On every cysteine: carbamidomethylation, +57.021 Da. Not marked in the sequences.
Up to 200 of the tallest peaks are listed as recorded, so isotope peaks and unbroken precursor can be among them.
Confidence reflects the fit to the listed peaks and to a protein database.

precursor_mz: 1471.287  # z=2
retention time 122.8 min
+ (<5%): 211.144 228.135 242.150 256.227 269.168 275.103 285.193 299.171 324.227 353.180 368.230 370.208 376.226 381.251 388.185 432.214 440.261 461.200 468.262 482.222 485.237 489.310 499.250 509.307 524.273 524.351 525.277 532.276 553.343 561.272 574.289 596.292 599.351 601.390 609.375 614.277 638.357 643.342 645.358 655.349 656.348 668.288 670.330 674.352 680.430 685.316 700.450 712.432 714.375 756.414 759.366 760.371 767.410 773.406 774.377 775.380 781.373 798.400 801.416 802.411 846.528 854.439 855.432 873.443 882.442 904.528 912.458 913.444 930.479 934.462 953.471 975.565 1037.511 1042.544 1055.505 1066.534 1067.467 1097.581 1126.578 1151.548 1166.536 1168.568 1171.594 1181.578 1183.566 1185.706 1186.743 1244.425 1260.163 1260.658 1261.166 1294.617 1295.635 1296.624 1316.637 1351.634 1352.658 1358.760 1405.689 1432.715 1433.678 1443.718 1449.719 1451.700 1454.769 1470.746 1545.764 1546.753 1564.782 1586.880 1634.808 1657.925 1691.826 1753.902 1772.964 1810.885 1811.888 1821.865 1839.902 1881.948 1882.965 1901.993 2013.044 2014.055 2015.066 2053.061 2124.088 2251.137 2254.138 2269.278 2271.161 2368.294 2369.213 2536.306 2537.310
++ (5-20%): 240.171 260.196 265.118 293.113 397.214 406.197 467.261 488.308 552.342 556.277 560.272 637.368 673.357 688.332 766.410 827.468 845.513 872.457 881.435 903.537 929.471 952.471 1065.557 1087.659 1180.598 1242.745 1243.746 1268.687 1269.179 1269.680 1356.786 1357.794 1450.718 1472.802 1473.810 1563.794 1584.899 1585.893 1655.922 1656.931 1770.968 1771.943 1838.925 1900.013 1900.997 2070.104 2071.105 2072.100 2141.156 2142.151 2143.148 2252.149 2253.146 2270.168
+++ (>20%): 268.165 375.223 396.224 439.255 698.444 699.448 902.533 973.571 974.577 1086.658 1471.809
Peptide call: EYIPAVQAGLEDALDNGVIAGFPLIDIK, probability 99%
Formula: C135H213N31O42 | Monoisotopic mass: 2940.5484 Da | Share of listed intensity explained: 63% | Bonds covered: 22 of 27 | Protein's organism: Bacillus atrophaeus | Neutral mass: 2940.559 Da
Explained peaks: 211.144 is int(IP), 228.135 is int(VQ), 242.150 is int(AGL), 260.196 is y(2), 265.118 is a(2), 268.165 is int(PAV), 269.168 is int(PAV) isotope, 275.103 is b(2)-H2O, 293.113 is b(2), 299.171 is int(AVQ), 324.227 is int(PLI), 370.208 is int(AVQA), 375.223 is y(3), 376.226 is y(3) isotope, 381.251 is int(IPAV), 388.185 is b(3)-H2O, 396.224 is int(PAVQ), 406.197 is b(3), 439.255 is int(PLID), 440.261 is int(PLID) isotope, 467.261 is int(PAVQA), 468.262 is int(PAVQA) isotope, 485.237 is b(4)-H2O, 488.308 is y(4), 489.310 is y(4) isotope, 552.342 is int(PLIDI), 553.343 is int(PLIDI) isotope, 556.277 is b(5)-H2O, 574.289 is b(5), 601.390 is y(5), 645.358 is a(6), 655.349 is b(6)-H2O, 656.348 is b(6)-H2O isotope, 673.357 is b(6), 680.430 is y(6)-H2O, 698.444 is y(6), 699.448 is y(6) isotope, 700.450 is y(6) 2nd isotope, 801.416 is b(7), 845.513 is y(7), 854.439 is b(8)-H2O, 872.457 is b(8), 902.533 is y(8), 903.537 is y(8) isotope, 912.458 is b(9)-NH3, 929.471 is b(9), 930.479 is b(9) isotope, 973.571 is y(9), 974.577 is y(9) isotope, 1042.544 is b(10), 1086.658 is y(10), 1087.659 is y(10) isotope, 1171.594 is b(11), 1242.745 is y(12), 1243.746 is y(12) isotope, 1260.163 is y(25)-NH3++, 1260.658 is y(25)-NH3++ isotope, 1261.166 is y(25)-NH3++ 2nd isotope, 1268.687 is y(25)++, 1269.179 is y(25)++ isotope, 1269.680 is y(25)++ 2nd isotope, 1356.786 is y(13), 1357.794 is y(13) isotope, 1584.899 is y(15), 1585.893 is y(15) isotope, 1655.922 is y(16), 1656.931 is y(16) isotope, 1657.925 is y(16) 2nd isotope, 1770.968 is y(17), 1900.013 is y(18), 2053.061 is y(20)-NH3, 2070.104 is y(20), 2071.105 is y(20) isotope, 2072.100 is y(20) 2nd isotope, 2141.156 is y(21), 2142.151 is y(21) isotope, 2143.148 is y(21) 2nd isotope, 2368.294 is y(23)

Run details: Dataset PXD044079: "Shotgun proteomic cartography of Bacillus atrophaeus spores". Species of origin: Bacillus atrophaeus ATCC 9372. Sample conditions: strain: ATCC 9372; material: spores; extract: SDS-PAGE single band, trypsin digest. The proteins were cleaved with trypsin. The mass spectrometer used for acquisition was Q Exactive HF.